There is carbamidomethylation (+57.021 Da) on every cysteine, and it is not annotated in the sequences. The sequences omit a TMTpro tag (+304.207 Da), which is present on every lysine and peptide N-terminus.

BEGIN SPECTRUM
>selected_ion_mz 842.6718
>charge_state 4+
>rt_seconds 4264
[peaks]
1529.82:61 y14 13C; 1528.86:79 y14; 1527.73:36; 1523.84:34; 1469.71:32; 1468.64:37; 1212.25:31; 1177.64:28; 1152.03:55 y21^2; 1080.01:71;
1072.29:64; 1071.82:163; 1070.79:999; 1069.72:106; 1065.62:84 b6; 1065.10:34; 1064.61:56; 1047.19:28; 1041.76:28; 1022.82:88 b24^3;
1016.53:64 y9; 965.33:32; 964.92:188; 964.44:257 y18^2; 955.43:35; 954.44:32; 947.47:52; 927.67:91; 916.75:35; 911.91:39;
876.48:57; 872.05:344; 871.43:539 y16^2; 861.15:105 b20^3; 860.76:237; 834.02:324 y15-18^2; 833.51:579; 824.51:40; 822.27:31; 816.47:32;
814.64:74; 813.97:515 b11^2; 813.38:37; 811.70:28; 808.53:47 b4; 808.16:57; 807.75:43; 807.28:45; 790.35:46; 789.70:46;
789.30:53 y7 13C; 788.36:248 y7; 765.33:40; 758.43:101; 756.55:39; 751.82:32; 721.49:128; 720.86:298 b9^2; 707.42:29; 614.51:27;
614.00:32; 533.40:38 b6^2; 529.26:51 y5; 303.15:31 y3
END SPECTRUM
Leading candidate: SYRPQELFDADGRPTSQVLDCVPEGAR
Match confidence: almost certain, 99%
Chemical formula: C138[13C]7H228N40[15N]2O48S
Precursor mass error: -0.2 ppm
Intensity explained: 40%
Bonds covered: 9 of 26
Source protein: Probable phosphoketolase (KY5_7543c, A0A291QLH4)
Organism: Streptomyces formicae
Order taken from the database: S1-P4, Q5-E6, L7-D9, A10-D11, G12-R13, P14-V18, L19-D20, C21-V22, P23-E24, G25-R27

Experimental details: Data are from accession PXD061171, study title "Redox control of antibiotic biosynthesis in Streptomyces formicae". Sample source (organism): Streptomyces formicae. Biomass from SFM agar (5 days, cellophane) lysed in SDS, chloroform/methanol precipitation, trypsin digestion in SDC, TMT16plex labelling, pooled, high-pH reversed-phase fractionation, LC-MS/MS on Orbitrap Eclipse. Conditions of this sample: material: whole-cell biomass; medium: SFM agar; time: 5 days growth. Digestion: trypsin. For these measurements the instrument was Orbitrap Eclipse and fragmentation was done by CID. Expect fragment mass errors of up to 0.5 m/z.